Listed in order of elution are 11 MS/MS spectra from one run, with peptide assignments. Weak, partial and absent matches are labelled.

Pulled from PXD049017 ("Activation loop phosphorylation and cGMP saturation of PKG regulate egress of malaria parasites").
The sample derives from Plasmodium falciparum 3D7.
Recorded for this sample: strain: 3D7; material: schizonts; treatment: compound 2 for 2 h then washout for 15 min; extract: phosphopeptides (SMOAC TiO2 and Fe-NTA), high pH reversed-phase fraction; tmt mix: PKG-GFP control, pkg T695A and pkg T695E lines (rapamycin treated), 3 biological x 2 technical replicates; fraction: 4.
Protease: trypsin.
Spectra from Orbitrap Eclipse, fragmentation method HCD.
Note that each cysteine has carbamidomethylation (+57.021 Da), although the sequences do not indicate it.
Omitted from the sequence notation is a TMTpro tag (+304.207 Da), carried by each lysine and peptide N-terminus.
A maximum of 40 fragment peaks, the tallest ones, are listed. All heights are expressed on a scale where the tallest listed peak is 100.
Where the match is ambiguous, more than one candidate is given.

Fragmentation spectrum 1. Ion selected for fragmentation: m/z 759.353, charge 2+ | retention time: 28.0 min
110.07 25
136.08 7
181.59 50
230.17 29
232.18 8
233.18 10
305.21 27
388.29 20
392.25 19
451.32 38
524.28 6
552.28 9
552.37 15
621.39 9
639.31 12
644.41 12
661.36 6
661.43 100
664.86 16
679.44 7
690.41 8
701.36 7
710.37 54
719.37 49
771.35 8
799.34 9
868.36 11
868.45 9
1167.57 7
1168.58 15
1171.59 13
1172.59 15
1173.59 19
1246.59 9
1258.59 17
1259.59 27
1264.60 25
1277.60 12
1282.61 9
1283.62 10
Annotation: 451.32 [y1 +K], 552.37 [y2 +T], 719.37 [y3 +S(ph)], 392.25 [b1 +S], 552.28 [b2 +C], 639.31 [b3 +S], 799.34 [b4 +C], 621.39 [y3-98], 701.36 [y3-18], 868.45 [y5-98], 868.36 [b5-98], 524.28 [a2], 771.35 [a4], 710.37 [prec-98^2], 305.21 [tag ion]
Hits:
#1 SCSCS(ph)TK (98%)

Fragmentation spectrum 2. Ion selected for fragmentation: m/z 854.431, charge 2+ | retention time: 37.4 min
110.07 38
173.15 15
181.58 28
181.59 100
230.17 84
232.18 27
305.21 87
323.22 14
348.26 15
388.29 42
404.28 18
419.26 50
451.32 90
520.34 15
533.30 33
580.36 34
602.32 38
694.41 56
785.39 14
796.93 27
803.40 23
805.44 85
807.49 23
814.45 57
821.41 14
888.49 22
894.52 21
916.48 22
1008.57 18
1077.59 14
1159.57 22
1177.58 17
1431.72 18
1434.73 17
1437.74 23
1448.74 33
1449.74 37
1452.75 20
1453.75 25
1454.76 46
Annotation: 451.32 [y1 +K], 580.36 [y2 +E], 694.41 [y3 +N], 807.49 [y4 +I], 894.52 [y5 +S], 1008.57 [y6 +N], 419.26 [b1 +N], 533.30 [b2 +N], 1077.59 [y7-98], 602.32 [b3-98], 803.40 [b5-98], 916.48 [b6-98], 1159.57 [b8-98], 805.44 [prec-98^2], 305.21 [tag ion]
Hits:
#1 NNS(ph)NSINEK (99%)

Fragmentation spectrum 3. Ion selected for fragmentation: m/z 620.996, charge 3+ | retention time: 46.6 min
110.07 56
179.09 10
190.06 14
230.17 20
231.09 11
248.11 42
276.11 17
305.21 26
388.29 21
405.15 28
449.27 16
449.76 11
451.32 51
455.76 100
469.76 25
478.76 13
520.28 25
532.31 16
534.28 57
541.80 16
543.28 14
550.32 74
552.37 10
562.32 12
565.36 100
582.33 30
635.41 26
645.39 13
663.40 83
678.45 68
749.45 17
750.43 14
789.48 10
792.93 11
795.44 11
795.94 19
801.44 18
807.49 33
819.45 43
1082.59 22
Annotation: 451.32 [y1 +K], 565.36 [y2 +N], 678.45 [y3 +I], 807.49 [y4 +E], 449.27 [b2 +GS], 550.32 [b3 +T], 663.40 [b4 +L], 750.43 [b5 +S], 789.48 [y4-18], 532.31 [b3-18], 645.39 [b4-18], 819.45 [b6-98], 478.76 [b7-98^2], 543.28 [b8-98^2], 635.41 [a4], 110.07 [Imm-H], 305.21 [tag ion]
Hits:
#1 GSTLSS(ph)HEINK (95%)

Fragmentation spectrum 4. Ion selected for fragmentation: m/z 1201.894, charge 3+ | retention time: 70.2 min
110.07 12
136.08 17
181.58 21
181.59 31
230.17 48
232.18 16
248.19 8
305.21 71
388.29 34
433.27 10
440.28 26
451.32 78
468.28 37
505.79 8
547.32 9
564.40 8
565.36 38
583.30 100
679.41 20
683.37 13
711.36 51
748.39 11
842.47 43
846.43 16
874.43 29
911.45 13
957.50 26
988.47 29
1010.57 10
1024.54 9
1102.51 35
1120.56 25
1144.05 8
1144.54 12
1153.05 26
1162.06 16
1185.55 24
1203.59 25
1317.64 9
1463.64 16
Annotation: 451.32 [y1 +K], 433.27 [b1 +Q], 547.32 [b2 +N], 748.39 [b4 +SN], 911.45 [b5 +Y], 1024.54 [b6 +I], 1010.57 [y6-98], 505.79 [y6-98^2], 1120.56 [b7-18], 110.07 [Imm-H], 136.08 [Imm-Y], 305.21 [tag ion]
Hits:
#1 QNSNYINNINDEHDIYEDNYS(ph)RGK (90%)

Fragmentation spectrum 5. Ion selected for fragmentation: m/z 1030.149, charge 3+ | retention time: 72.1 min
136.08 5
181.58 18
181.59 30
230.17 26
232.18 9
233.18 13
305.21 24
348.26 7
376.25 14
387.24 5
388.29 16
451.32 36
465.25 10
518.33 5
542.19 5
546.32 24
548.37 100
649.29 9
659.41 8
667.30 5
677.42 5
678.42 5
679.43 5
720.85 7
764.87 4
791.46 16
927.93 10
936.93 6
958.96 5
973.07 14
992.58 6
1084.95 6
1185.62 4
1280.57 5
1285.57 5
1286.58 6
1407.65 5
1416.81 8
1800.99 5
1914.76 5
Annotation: 451.32 [y1 +K], 548.37 [y2 +P], 677.42 [y3 +E], 791.46 [y4 +N], 465.25 [b1 +C], 667.30 [b3 +SD], 659.41 [y3-18], 649.29 [b3-18], 720.85 [b7-18^2], 305.21 [tag ion]
Hits:
#1 CSDKEDDS(ph)PMDESINEPK (50%)
#2 CS(ph)DKEDDSPMDESINEPK (25%)
#3 CSDKEDDSPMDES(ph)INEPK (15%)
The site of the modification is ambiguous.

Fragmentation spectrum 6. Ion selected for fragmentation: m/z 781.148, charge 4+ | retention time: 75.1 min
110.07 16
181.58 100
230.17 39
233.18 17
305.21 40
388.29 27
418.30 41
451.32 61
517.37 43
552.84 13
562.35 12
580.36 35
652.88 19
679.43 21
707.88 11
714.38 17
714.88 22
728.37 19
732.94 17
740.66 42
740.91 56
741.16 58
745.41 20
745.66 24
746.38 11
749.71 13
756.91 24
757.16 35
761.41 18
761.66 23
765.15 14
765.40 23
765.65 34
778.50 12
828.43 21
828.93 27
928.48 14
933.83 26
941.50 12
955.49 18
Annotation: 451.32 [y1 +K], 580.36 [y2 +E], 679.43 [y3 +V], 778.50 [y4 +V], 418.30 [b1 +I], 517.37 [b2 +V], 746.38 [b10^2], 562.35 [y2-18], 928.48 [y5-17], 552.84 [y7-98^2], 652.88 [y9-98^2], 765.15 [prec-64^4], 305.21 [tag ion], 765.40 [prec-64^4 isotope], 765.65 [prec-64^4 2nd isotope]
Hits:
#1 IVPENSRM(ox)EDLDAETRS(ph)VVEK (70%)
#2 IVPENSRM(ox)EDLDAET(ph)RSVVEK (20%)
The site of the modification is ambiguous.

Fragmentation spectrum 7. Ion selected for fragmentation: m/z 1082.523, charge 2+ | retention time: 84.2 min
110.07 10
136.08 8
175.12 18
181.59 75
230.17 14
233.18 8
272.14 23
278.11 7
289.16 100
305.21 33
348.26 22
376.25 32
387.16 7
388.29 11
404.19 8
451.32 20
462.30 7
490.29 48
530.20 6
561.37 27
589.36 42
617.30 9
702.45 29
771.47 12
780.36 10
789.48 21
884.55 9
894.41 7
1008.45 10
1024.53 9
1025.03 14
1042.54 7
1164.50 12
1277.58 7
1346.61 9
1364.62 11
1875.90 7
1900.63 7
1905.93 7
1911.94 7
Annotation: 175.12 [y1 +R], 289.16 [y2 +N], 404.19 [y3 +D], 617.30 [y5 +NV], 780.36 [y6 +Y], 894.41 [y7 +N], 1008.45 [y8 +N], 376.25 [b1 +A], 490.29 [b2 +N], 589.36 [b3 +V], 702.45 [b4 +I], 789.48 [b5 +S], 272.14 [y2-17], 387.16 [y3-17], 1164.50 [y10-98], 1277.58 [y11-98], 1364.62 [y12-98], 771.47 [b5-18], 884.55 [b6-18], 348.26 [a1], 462.30 [a2], 561.37 [a3], 278.11 [int NY], 136.08 [Imm-Y], 305.21 [tag ion]
Hits:
#1 ANVISLS(ph)SNNYNVDNR (55%)
#2 ANVISLSS(ph)NNYNVDNR (45%)
The site of the modification is ambiguous.

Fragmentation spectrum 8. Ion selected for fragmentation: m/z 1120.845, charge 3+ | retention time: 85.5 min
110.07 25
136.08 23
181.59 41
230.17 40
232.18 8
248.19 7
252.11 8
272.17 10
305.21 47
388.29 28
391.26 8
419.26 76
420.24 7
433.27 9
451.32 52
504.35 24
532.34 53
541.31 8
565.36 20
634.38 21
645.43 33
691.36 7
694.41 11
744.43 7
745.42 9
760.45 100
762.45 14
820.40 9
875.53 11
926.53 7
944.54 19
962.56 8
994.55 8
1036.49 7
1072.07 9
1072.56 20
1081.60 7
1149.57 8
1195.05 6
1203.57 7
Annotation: 451.32 [y1 +K], 565.36 [y2 +N], 419.26 [b1 +N], 532.34 [b2 +I], 645.43 [b3 +I], 760.45 [b4 +D], 944.54 [b6 +PS], 634.38 [y3-98], 762.45 [y4-98], 875.53 [y5-98], 962.56 [y6-98], 926.53 [b6-18], 391.26 [a1], 504.35 [a2], 252.11 [int NH], 110.07 [Imm-H], 136.08 [Imm-Y], 305.21 [tag ion]
Hits:
#1 NIIDPSYNY(ph)NNNNENHSLQS(ph)NK (50%)
#2 NIIDPSY(ph)NYNNNNENHSLQS(ph)NK (30%)
#3 NIIDPS(ph)YNYNNNNENHSLQS(ph)NK (10%)
#4 NIIDPSYNYNNNNENHS(ph)LQS(ph)NK (10%)
The site of the modification is ambiguous.

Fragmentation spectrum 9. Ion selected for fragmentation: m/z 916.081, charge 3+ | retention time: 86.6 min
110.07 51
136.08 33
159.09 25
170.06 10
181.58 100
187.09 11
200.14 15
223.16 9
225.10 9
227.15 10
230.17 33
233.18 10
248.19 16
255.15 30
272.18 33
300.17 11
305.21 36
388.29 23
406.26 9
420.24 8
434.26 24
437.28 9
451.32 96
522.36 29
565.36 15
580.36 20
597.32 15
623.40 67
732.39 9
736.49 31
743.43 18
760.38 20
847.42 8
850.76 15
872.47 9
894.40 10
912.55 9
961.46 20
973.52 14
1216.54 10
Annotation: 451.32 [y1 +K], 522.36 [y2 +A], 623.40 [y3 +T], 736.49 [y4 +L], 437.28 [y5^2 +H], 434.26 [b1 +E], 597.32 [b2 +Y], 760.38 [b3 +Y], 847.42 [b4 +S], 961.46 [b5 +N], 1216.54 [b8-98], 406.26 [a1], 732.39 [a3], 225.10 [int SH], 110.07 [Imm-H], 136.08 [Imm-Y], 305.21 [tag ion]
Hits:
#1 EYYSNAS(ph)DFS(ph)GTSHLTAK (25%)
#2 EYYSNAS(ph)DFSGTS(ph)HLTAK (25%)
#3 EYYSNASDFS(ph)GTS(ph)HLTAK (15%)
#4 EYYSNAS(ph)DFSGT(ph)SHLTAK (15%)
The site of the modification is ambiguous.

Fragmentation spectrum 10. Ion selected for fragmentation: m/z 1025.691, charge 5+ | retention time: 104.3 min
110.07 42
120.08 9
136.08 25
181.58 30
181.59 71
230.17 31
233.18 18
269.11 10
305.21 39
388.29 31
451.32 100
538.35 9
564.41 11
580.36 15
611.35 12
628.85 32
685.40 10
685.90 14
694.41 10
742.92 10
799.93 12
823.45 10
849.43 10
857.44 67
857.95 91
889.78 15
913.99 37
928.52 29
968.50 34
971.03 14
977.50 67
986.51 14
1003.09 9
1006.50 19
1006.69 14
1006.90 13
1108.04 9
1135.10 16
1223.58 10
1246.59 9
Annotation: 451.32 [y1 +K], 580.36 [y2 +E], 694.41 [y3 +N], 823.45 [y4 +E], 628.85 [b6^2], 685.40 [b7^2 +I], 799.93 [b9^2 +ND], 857.44 [b10^2 +D], 913.99 [b11^2 +L], 1223.58 [y8-98], 1108.04 [y14-98^2], 110.07 [Imm-H], 120.08 [Imm-F], 305.21 [tag ion], 685.90 [b7^2 isotope], 857.95 [b10^2 isotope]
Hits:
#1 KSETSDINDDLINVDMHEFSNNEKDESS(ph)DENEK (45%)
#2 KSETSDINDDLINVDMHEFSNNEKDES(ph)SDENEK (35%)
#3 KSETSDINDDLINVDMHEFS(ph)NNEKDESSDENEK (10%)
The site of the modification is ambiguous.

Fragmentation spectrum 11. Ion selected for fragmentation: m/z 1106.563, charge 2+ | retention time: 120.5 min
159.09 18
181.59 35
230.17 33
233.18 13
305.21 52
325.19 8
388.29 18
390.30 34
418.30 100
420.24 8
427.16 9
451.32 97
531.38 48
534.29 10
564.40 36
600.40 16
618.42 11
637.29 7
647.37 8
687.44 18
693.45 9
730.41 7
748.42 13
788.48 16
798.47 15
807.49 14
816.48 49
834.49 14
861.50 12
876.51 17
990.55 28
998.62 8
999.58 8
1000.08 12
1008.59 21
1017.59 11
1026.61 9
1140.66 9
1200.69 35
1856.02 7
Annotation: 451.32 [y1 +K], 564.40 [y2 +I], 693.45 [y3 +E], 807.49 [y4 +N], 418.30 [b1 +L], 531.38 [b2 +L], 618.42 [b3 +S], 876.51 [y5-98], 990.55 [y6-98], 1200.69 [y8-98], 600.40 [b3-18], 687.44 [b4-98], 816.48 [b5-98], 1026.61 [b7-98], 1140.66 [b8-98], 390.30 [a1], 325.19 [int PIN], 305.21 [tag ion]
Hits:
#1 LLSS(ph)EPINS(ph)NEIK (98%)